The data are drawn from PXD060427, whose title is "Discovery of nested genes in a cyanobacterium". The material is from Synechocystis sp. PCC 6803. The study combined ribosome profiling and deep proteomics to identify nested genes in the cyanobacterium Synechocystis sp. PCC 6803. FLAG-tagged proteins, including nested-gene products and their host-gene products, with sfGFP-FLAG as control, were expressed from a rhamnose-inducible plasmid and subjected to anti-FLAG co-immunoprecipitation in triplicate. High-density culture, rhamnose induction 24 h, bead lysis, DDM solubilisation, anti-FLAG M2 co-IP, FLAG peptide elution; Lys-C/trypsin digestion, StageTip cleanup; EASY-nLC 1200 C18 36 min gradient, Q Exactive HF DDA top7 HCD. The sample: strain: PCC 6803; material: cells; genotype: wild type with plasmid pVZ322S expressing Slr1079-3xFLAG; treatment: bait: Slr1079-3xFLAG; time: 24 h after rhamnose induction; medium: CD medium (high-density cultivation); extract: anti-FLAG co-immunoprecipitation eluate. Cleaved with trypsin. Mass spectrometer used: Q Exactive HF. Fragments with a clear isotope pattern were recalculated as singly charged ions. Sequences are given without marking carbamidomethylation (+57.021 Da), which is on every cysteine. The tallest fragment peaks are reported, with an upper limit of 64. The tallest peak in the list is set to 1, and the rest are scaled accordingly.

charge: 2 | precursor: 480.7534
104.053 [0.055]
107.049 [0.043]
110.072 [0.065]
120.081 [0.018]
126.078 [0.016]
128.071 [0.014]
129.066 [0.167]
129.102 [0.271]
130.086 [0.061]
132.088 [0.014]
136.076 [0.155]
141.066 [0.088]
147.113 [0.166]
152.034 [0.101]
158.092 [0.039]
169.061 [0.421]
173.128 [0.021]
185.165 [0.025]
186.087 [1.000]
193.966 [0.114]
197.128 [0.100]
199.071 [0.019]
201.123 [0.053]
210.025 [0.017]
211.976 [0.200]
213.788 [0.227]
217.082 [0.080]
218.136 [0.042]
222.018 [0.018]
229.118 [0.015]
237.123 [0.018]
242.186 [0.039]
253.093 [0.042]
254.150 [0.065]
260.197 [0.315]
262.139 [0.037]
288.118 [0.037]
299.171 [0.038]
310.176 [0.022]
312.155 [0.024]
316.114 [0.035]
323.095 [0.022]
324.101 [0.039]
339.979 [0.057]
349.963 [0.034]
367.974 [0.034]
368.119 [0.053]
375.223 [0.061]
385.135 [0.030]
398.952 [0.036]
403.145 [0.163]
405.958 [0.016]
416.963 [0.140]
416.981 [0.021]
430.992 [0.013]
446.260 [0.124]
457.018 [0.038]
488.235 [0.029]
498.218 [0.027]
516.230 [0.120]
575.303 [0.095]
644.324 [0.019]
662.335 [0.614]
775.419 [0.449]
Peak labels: 147.113 [y1] | 260.197 [y2] | 375.223 [y3] | 446.260 [y4] | 575.303 [y5] | 662.335 [y6] | 775.419 [y7] | 186.087 [b2] | 299.171 [b3] | 129.102 [y1-H2O] | 130.086 [y1-NH3] | 242.186 [y2-H2O] | 644.324 [y6-H2O] | 169.061 [b2-NH3] | 498.218 [b5-NH3] | 158.092 [a2] | 173.128 [internal-IS-CO] | 199.071 [internal-SE-H2O] | 201.123 [internal-IS] | 217.082 [internal-SE] | 229.118 [internal-DI] | 288.118 [internal-SEA] | 316.114 [internal-EAD] | 403.145 [internal-SEAD]
Putative IDs:
1. GQISEADIK - 99%
Mods: none
Molecular formula: C40H69N11O16
Error: -0.1 ppm
Intensity explained: 64%
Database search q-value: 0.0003
From protein: Flotillin family inner membrane protein sll1021 (sll1021, P72929)